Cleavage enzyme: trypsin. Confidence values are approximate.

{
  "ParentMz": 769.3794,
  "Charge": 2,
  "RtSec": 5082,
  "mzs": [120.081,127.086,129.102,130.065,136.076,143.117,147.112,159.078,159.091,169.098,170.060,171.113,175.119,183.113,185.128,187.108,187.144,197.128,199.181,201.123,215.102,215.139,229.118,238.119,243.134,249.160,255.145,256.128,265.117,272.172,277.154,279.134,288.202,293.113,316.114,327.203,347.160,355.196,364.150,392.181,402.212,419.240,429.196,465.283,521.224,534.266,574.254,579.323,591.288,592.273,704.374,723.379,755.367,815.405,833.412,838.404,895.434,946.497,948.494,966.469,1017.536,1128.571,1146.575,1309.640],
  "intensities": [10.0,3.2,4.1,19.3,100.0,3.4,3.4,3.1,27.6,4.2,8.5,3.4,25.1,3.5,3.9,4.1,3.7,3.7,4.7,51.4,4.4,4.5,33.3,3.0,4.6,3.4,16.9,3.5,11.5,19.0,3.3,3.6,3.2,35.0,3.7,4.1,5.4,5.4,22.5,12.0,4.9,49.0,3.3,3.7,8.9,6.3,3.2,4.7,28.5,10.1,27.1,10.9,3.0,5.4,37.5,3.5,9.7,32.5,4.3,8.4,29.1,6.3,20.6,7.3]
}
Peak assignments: 175.119 (y1), 272.172 (y2), 419.240 (y3), 534.266 (y4), 591.288 (y5), 704.374 (y6), 833.412 (y7), 946.497 (y8), 1017.536 (y9), 1146.575 (y10), 1309.640 (y11), 229.118 (b2), 392.181 (b3), 521.224 (b4), 255.145 (y2-NH3), 402.212 (y3-NH3), 815.405 (y7-H2O), 1128.571 (y10-H2O), 574.254 (b5-H2O), 201.123 (a2), 143.117 (int(LG-CO)), 171.113 (int(LG)), 185.128 (int(AI)), 215.139 (int(IE-CO)), 243.134 (int(IE)), 249.160 (int(LY-CO)), 265.117 (int(YE-CO)), 277.154 (int(LY)), 293.113 (int(YE)), 364.150 (int(YEA)), 120.081 (F immonium), 136.076 (Y immonium)
Peptide: DLYEAIELGDFPR (almost certain)
Modified residues: none
Molecular formula: C70H104N16O23
Backbone bonds with an ion: 11 of 12
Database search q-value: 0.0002
Taxon: Salpingoeca rosetta
Stretches of unproven order: D1-L2